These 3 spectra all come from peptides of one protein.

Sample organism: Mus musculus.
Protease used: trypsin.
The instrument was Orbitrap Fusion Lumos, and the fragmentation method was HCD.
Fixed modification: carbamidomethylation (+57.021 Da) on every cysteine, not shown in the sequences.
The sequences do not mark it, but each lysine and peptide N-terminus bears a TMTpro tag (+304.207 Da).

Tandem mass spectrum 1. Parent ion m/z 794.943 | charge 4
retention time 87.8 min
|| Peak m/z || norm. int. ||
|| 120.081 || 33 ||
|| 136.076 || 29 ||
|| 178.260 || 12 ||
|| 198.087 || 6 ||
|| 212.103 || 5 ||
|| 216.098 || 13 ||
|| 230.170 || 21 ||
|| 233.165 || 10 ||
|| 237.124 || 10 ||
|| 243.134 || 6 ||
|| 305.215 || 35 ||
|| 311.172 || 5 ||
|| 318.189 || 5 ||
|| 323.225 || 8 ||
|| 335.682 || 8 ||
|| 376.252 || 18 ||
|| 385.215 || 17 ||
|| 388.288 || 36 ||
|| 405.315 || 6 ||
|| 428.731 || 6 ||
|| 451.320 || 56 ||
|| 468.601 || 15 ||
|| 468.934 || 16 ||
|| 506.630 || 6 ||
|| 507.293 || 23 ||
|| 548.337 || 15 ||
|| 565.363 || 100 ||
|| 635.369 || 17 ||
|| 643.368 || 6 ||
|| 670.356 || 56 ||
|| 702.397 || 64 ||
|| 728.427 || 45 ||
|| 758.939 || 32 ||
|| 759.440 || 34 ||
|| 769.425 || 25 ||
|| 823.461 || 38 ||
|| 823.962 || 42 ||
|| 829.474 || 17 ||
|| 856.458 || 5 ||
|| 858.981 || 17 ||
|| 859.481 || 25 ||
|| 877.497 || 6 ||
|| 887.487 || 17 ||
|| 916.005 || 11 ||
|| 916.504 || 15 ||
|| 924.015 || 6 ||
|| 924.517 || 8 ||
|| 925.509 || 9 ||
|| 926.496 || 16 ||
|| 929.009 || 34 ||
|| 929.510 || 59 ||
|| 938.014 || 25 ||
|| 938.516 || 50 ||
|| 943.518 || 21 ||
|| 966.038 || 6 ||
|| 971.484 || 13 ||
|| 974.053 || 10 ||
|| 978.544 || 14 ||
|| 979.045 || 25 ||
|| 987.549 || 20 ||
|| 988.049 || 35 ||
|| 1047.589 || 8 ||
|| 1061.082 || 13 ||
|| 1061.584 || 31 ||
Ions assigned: {"y1 +K": 451.320, "y2 +N": 565.363, "y3 +Y": 728.427, "y4 +T": 829.474, "y5 +N": 943.518, "b1 +A": 376.252, "b2 +M": 507.293, "b3 +Y": 670.356, "b4 +V": 769.425, "b5 +S": 856.458, "b6 +D": 971.484, "b7(2+) +K": 702.397, "b8(2+) +L": 758.939, "b9(2+) +E": 823.461, "b10(2+) +A": 858.981, "b11(2+) +G": 887.487, "b12(2+) +T": 938.014, "b13(2+) +V": 987.549, "b14(2+) +F": 1061.082, "y2-NH3": 548.337, "y5-H2O": 925.509, "y5-NH3": 926.496, "b12-H2O(2+)": 929.009, "b13-H2O(2+)": 978.544, "int(NT-H2O)": 198.087, "int(NT)": 216.098, "int(LE)": 243.134, "int(SDK)": 635.369, "imm F": 120.081, "imm Y": 136.076, "tag ion": 305.215, "b8(2+) iso1": 759.440, "b9(2+) iso1": 823.962, "b10(2+) iso1": 859.481, "b12-H2O(2+) iso1": 929.510, "b12(2+) iso1": 938.516, "b13-H2O(2+) iso1": 979.045, "b13(2+) iso1": 988.049, "b14(2+) iso1": 1061.584}
Suggested sequence: AMYVSDKLEAGTVFINTYNK
Match probability: 99%

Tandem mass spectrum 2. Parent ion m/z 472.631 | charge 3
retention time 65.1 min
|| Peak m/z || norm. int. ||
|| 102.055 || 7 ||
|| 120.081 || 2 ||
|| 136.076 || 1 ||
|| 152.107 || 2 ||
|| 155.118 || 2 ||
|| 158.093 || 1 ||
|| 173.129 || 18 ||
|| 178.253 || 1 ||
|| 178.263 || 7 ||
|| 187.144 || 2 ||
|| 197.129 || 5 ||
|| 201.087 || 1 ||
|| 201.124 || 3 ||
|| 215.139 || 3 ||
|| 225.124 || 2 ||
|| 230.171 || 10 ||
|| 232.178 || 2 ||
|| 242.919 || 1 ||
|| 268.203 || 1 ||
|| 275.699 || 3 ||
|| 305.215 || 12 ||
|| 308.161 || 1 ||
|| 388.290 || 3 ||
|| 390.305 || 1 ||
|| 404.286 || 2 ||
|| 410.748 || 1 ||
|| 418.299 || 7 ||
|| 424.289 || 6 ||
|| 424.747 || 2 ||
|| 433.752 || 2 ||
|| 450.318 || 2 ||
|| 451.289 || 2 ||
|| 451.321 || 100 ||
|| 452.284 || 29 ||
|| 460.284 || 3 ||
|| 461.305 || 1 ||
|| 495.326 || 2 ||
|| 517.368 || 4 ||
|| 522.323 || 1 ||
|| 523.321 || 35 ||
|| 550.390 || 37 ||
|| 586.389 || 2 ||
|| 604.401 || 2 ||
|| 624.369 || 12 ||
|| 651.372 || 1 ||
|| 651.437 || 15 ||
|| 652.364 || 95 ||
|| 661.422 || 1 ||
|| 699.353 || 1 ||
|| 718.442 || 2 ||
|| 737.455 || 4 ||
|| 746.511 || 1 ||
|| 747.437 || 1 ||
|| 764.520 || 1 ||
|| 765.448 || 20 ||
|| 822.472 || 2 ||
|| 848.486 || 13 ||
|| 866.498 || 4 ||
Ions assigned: {"y1 +K": 451.321, "y2 +V": 550.390, "y2(2+)": 275.699, "y3 +T": 651.437, "y4 +L": 764.520, "b1 +F": 452.284, "b2 +A": 523.321, "b3 +E": 652.364, "b4 +L": 765.448, "b5 +T": 866.498, "y4-H2O": 746.511, "b4-H2O": 747.437, "b5-H2O": 848.486, "a1": 424.289, "a2": 495.326, "a3": 624.369, "a4": 737.455, "int(TV-CO)": 173.129, "int(LT-CO)": 187.144, "int(LT-H2O)": 197.129, "int(AE)": 201.087, "int(TV)": 201.124, "int(LT)": 215.139, "imm E": 102.055, "imm F": 120.081, "tag ion": 305.215}
Suggested sequence: FAELTVK
Match probability: 99%

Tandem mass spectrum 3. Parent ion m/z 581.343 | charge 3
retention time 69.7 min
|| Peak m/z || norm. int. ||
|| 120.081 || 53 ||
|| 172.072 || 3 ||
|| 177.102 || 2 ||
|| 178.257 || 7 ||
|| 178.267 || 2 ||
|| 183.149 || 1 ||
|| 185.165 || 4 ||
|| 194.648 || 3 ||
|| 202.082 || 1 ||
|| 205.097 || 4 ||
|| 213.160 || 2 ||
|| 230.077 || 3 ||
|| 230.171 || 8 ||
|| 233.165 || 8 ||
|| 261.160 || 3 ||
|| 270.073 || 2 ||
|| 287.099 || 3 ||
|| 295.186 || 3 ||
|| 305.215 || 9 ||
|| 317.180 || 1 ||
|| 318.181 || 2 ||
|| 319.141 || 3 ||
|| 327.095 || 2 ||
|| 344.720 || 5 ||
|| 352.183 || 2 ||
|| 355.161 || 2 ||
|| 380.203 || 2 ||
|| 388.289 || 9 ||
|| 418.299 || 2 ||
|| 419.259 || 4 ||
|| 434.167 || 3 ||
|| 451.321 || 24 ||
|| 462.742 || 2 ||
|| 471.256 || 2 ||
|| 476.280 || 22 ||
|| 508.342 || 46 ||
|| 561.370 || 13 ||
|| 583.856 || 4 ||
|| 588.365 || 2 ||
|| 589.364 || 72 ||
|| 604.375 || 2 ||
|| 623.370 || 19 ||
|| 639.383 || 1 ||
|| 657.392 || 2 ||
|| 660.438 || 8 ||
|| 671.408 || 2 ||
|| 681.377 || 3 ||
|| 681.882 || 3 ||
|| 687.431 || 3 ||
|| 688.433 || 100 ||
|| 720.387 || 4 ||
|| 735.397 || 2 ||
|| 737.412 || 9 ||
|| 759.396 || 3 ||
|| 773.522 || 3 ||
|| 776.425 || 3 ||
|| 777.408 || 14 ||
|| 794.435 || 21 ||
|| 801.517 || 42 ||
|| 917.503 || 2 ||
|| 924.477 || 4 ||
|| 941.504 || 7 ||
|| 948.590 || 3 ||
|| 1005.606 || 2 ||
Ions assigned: {"y1 +K": 451.321, "y2 +G": 508.342, "y3 +D": 623.370, "y4 +N": 737.412, "y5 +G": 794.435, "y6 +F": 941.504, "y6(2+)": 471.256, "b1 +N": 419.259, "b2 +G": 476.280, "b3 +L": 589.364, "b4 +V": 688.433, "b5 +L": 801.517, "b6 +F": 948.590, "b7 +G": 1005.606, "y4-NH3": 720.387, "y5-H2O": 776.425, "y5-NH3": 777.408, "y6-NH3": 924.477, "y6-NH3(2+)": 462.742, "b4-NH3": 671.408, "a3": 561.370, "a4": 660.438, "a5": 773.522, "int(GN)": 172.072, "int(FG-CO)": 177.102, "int(LV-CO)": 185.165, "int(ND-CO)": 202.082, "int(FG)": 205.097, "int(LV)": 213.160, "int(ND)": 230.077, "int(LF-CO)": 233.165, "int(LF)": 261.160, "int(GND)": 287.099, "int(LFG)": 318.181, "int(FGN)": 319.141, "int(FGND)": 434.167, "imm F": 120.081, "tag ion": 305.215}
Suggested sequence: NGLVLFGNDGK
Match probability: 99%

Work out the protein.
Mitochondrial 10-formyltetrahydrofolate dehydrogenase (Aldh1l2, Q8K009).

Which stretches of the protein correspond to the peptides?
NGLVLFGNDGK (296-306), FAELTVK (630-636), AMYVSDKLEAGTVFINTYNK (867-886).

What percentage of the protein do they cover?
38 of 923 residues covered (4%).